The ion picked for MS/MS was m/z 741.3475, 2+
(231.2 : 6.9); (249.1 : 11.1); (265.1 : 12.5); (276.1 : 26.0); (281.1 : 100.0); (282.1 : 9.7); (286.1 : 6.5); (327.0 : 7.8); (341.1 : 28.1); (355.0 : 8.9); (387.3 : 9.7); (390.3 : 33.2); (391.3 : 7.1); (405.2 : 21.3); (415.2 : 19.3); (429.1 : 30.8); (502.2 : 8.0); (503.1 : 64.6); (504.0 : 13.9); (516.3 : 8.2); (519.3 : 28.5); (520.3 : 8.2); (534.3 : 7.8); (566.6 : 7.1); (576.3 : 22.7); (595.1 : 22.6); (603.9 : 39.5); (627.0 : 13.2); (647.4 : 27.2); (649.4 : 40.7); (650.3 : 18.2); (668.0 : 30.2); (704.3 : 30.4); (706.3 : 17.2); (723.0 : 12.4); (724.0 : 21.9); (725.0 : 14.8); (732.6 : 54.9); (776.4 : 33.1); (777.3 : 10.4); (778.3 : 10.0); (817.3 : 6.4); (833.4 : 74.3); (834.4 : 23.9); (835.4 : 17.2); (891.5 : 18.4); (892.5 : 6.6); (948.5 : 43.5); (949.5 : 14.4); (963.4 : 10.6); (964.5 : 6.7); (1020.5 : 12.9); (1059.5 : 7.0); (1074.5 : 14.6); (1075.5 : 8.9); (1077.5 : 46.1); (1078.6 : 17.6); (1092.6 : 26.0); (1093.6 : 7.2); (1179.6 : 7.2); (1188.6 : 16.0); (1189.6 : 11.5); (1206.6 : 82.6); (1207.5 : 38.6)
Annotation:
ion	m/z
y9	1206.6
y6	833.4
parent-H2O++	732.6
y8	1077.5
y7	948.5
b5	649.4
y9++	603.9
y9 iso1	1207.5
y3	390.3
y10++	668.0
y4	519.3
y5	647.4
b8	1092.6
b2	276.1
y6 iso1	834.4
b3	405.2
b5 iso1	650.3
y8 iso1	1078.6
b8-H2O	1074.5
y7 iso1	949.5
b7	963.4
b3-H2O	387.3
y4 iso1	520.3
b4-H2O	516.3
y4-NH3	502.2
b4	534.3
b9	1179.6
b8 iso1	1093.6
y3 iso1	391.3
y8-H2O	1059.5
b7 iso1	964.5
y2-NH3	286.1
b6-H2O	817.3
Suggested sequence: FKEEDE(+57.02)KESQR
How sure: tentative, 50%
Other candidates: FKEED(+57.02)EKESQR - speculative, 20%
The fragments leave the site open.
Precursor neutral mass: 1480.680 Da

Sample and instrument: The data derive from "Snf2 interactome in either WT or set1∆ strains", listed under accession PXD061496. In terms of species, the sample is from Saccharomyces cerevisiae. The study asks whether the histone H3K4 methyltransferase complex SET1C/COMPASS interacts with and methylates the SWI/SNF remodeler subunit Snf2 in vivo. GFP-tagged Snf2 was affinity-purified with GFP nanobodies from wild-type and set1 deletion yeast strains (three biological replicates each, plus untagged controls), and co-purifying proteins and modifications were identified by LC-MS/MS. Experimental condition: material: Snf2-GFP affinity purification; extract: GFP nanobody pull-down, in-gel trypsin digest. Digestion of the proteins employed trypsin. Spectrometer: Orbitrap Fusion. The fragment scans are low resolution (about ±0.5 m/z).